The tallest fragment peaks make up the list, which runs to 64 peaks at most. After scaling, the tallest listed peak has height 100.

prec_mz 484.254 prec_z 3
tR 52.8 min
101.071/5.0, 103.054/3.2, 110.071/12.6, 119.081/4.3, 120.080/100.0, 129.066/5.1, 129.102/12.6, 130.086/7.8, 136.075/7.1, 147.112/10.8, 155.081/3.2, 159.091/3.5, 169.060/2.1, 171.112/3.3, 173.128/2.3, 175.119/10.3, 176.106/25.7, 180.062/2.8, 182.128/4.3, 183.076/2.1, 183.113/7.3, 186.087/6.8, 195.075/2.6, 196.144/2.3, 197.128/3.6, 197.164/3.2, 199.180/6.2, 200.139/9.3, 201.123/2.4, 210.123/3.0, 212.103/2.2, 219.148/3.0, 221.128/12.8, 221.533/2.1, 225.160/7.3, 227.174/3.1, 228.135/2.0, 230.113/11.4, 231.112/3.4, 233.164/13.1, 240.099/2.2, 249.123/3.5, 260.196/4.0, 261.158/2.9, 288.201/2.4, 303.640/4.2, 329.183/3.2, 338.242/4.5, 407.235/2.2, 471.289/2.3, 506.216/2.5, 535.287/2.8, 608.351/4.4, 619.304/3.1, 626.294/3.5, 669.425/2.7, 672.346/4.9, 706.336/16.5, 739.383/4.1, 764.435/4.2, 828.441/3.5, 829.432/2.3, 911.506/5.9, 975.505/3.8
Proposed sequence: FTQVFGVHQM(+15.99)LK
Estimated confidence: 0.99
Modified residues: oxidation on M10
Elemental formula: C67H103N17O17S
Calculated monoisotopic mass: 1449.7439 Da
Share of listed intensity explained: 49%
Cleavages seen: 8 of 11
Protein: Transmembrane protein 186 (TMEM186, Q96B77)
Residues: 202-213
Measured neutral mass: 1449.740 Da
Residues whose order the peaks leave open: F1-T2, Q3-V4, G6-V7
Ion assignments: 147.112 is y1, 260.196 is y2, 407.235 is y3, 535.287 is y4, 672.346 is y5, 828.441 is y7, 975.505 is y8, 249.123 is b2, 129.102 is y1-18, 130.086 is y1-17, 471.289 is y4-64, 608.351 is y5-64, 764.435 is y7-64, 911.506 is y8-64, 231.112 is b2-18, 221.128 is a2, 329.183 is int. TQV, 101.071 is Imm-Q, 110.071 is Imm-H, 120.080 is Imm-F

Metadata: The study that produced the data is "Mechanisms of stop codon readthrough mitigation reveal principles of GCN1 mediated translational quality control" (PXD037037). The study's record names Caenorhabditis elegans and Homo sapiens. Protein cleavage by trypsin. Instrument: Q Exactive HF; fragmentation: HCD.